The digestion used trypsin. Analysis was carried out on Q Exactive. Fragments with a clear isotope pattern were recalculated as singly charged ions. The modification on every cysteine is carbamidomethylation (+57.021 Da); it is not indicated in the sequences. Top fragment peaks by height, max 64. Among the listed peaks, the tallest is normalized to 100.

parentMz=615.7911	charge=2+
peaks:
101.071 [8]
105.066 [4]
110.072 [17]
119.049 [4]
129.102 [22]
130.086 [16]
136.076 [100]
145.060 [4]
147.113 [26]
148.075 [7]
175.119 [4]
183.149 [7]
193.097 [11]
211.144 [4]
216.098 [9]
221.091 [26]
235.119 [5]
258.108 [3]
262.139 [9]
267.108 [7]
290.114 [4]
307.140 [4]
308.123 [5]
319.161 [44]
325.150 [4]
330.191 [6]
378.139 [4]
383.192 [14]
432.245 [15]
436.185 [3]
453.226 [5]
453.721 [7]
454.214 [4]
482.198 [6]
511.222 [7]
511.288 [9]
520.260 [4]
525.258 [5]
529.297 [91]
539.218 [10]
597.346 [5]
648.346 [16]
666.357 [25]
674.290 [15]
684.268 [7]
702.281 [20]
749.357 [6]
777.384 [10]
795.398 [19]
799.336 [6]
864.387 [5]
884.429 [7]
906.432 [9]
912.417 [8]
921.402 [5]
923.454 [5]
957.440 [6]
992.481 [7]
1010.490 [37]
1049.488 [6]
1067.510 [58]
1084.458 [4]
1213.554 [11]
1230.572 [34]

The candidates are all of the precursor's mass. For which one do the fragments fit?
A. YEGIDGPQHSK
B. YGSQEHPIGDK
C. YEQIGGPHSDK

Candidate B. Counting the matched b and y ions gives 3 for A, 17 for B and 4 for C.

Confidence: firm, 99%
Marked peaks:
y1 147.113
y2 262.139
y3 319.161
y4 432.245
y5 529.297
y6 666.357
y7 795.398
y8 923.454
y9 1010.490
y10 1067.510
b2 221.091
b3 308.123
b4 436.185
b6 702.281
b7 799.336
b8 912.417
b10 1084.458
y1-H2O 129.102
y1-NH3 130.086
y5-H2O 511.288
y6-H2O 648.346
y7-H2O 777.384
y8-NH3 906.432
y8-H2O++ 453.226
y8-NH3++ 453.721
y9-H2O 992.481
y10-H2O++ 525.258
b3-H2O 290.114
b6-H2O 684.268
a2 193.097
a6 674.290
a8 884.429
p 1230.572
internal GS 145.060
internal PI-CO 183.149
internal PI 211.144
internal SQ 216.098
internal HP 235.119
internal QE 258.108
internal EH 267.108
internal PIGD 383.192
internal SQEH 482.198
Q immonium 101.071
H immonium 110.072
Y immonium 136.076